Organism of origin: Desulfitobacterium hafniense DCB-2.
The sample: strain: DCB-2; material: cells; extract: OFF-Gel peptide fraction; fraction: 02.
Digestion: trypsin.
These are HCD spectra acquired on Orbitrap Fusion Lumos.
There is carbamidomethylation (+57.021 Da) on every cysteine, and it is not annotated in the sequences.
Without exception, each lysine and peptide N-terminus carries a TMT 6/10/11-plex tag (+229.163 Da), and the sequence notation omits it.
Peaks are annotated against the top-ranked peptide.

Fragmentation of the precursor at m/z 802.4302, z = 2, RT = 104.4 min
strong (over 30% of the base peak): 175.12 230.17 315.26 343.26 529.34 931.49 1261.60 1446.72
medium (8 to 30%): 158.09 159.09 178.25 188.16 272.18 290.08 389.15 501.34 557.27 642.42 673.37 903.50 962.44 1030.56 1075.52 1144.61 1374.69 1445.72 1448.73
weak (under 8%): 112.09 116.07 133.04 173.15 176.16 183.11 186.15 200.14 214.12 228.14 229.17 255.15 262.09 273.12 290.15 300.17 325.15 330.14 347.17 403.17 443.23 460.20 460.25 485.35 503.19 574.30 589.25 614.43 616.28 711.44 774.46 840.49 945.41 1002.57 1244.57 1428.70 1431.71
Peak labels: {"y1 +R": 175.12, "y2 +D": 290.15, "y3 +G": 347.17, "y4 +L": 460.25, "y5 +N": 574.30, "y6 +V": 673.37, "y8 +CE": 962.44, "y9 +I": 1075.52, "y10 +W": 1261.60, "b1 +L": 343.26, "b2 +W": 529.34, "b3 +I": 642.42, "b5 +CE": 931.49, "b6 +V": 1030.56, "b7 +N": 1144.61, "y1-NH3": 158.09, "y2-NH3": 273.12, "y3-NH3": 330.14, "y4-NH3": 443.23, "y5-NH3": 557.27, "y8-NH3": 945.41, "y10-NH3": 1244.57, "a1": 315.26, "a2": 501.34, "a3": 614.43, "a5": 903.50, "a6": 1002.57, "internal NL-CO": 200.14, "internal VN": 214.12, "internal NL": 228.14, "internal CE-CO": 262.09, "internal WI-CO": 272.18, "internal CE": 290.08, "internal WI": 300.17, "internal CEV": 389.15, "internal ICE": 403.17, "internal WIC": 460.20, "internal CEVN": 503.19, "internal WICE": 589.25, "imm(R-NH3)": 112.09, "imm(C(cam))": 133.04, "imm(W)": 159.09, "tag ion": 230.17}
Ranking: {"LWICEVNLGDR": 0.99}
PTMs: only the fixed ones
Theoretical neutral mass: 1602.8391 Da
Precursor mass error: +4.2 ppm
Bond coverage: 9 of 10
From protein: Phenylalanine--tRNA ligase beta subunit (pheT, B8G0L9)
Residues whose order the peaks leave open: C4-E5